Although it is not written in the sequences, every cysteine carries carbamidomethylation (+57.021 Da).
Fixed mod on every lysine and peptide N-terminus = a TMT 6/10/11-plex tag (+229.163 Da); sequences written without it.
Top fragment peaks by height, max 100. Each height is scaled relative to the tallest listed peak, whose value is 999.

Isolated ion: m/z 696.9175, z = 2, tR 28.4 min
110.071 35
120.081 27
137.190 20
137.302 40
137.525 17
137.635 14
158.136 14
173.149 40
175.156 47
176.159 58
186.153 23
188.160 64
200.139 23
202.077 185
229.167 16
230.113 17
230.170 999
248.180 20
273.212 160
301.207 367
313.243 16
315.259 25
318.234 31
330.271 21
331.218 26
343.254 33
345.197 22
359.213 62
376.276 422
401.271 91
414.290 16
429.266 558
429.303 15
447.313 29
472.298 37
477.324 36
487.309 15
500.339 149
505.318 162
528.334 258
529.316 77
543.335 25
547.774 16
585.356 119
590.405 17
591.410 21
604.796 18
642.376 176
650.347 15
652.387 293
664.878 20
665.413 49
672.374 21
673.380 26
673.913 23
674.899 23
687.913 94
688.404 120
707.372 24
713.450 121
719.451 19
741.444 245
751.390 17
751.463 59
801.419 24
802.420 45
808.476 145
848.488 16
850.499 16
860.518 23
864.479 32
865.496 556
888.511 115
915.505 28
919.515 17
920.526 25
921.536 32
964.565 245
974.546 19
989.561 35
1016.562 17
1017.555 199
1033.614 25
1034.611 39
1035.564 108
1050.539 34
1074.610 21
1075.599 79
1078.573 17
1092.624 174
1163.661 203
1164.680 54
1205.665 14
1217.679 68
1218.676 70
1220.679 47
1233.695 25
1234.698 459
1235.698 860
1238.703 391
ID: AQVGGVFEK [high]
Mods: only the fixed ones; Formula: C58[13C]8H107N13[15N]2O17; Precursor error: +1.9 ppm; Matched intensity: 59%; Bond coverage: 8 of 8; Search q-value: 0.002; Observed mass: 1391.820 Da; Stretches of unproven order: none
Identified fragments:
ion	m/z
y1	376.28
y2	505.32
y3	652.39
y5	808.48
y6	865.50
y7	964.57
y8	1092.62
b1	301.21
b2	429.27
b3	528.33
b4	585.36
b5	642.38
b6	741.44
b7	888.51
b8	1017.56
y2-H2O	487.31
y8-H2O	1074.61
y8-NH3	1075.60
a1	273.21
a2	401.27
a3	500.34
a6	713.45
a7	860.52
a8	989.56
precursor-H2O 2+	687.91
precursor-NH3 2+	688.40
imm F	120.08
intact tag	230.17

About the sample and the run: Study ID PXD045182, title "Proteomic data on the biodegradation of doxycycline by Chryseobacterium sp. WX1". Sample species: Chryseobacterium sp. P567. Conditions of this sample: strain: WX1; material: cells; time: 24 h; medium: doxycycline degradation medium. Protease: trypsin. The spectra come from Orbitrap Exploris 480, and fragmentation was by HCD.